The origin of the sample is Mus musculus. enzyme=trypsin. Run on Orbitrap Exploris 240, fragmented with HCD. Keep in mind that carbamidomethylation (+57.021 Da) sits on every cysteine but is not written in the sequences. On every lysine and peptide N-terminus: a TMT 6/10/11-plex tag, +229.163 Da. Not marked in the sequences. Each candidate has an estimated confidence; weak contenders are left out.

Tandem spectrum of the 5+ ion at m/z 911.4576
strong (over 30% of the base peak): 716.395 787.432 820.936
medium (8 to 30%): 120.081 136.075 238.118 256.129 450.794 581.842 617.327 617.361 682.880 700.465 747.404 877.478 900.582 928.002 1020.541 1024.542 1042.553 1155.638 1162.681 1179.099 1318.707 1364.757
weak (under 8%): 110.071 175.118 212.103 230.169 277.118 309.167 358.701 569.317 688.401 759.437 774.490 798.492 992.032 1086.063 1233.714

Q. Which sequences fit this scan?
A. INCVAPGTIYSQTAVDNYGEMGQTLFEMAFDSIPAKR - very strong

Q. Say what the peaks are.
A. F immonium (120.08), Y immonium (136.08), y1 (175.12), whole tag (230.17), internal PGT-H2O (238.12), internal PGT (256.13), internal FE (277.12), y6²⁺ (450.79), y8²⁺ (581.84), b3 (617.33), y9²⁺ (617.36), y10²⁺ (682.88), a4 (688.40), y4 (700.47), b4 (716.40), y11²⁺ (747.40), a5 (759.44), b5 (787.43), y12²⁺ (820.94), y13²⁺ (877.48), y6 (900.58), y14²⁺ (928.00), y15²⁺ (992.03), y16²⁺ (1020.54), b8-H2O (1024.54), b8 (1042.55), y17²⁺ (1086.06), b9 (1155.64), y8 (1162.68), y19²⁺ (1179.10), y9 (1233.71), b10 (1318.71), y10 (1364.76)

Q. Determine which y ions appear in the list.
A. y1, y4, y6, y8, y9, y10, y11, y12, y13, y14, y15, y16, y17 and y19.

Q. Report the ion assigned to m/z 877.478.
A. The ion at m/z 877.478 is y13²⁺, corresponding to the last 13 residues (LFEMAFDSIPAKR), charge 2+.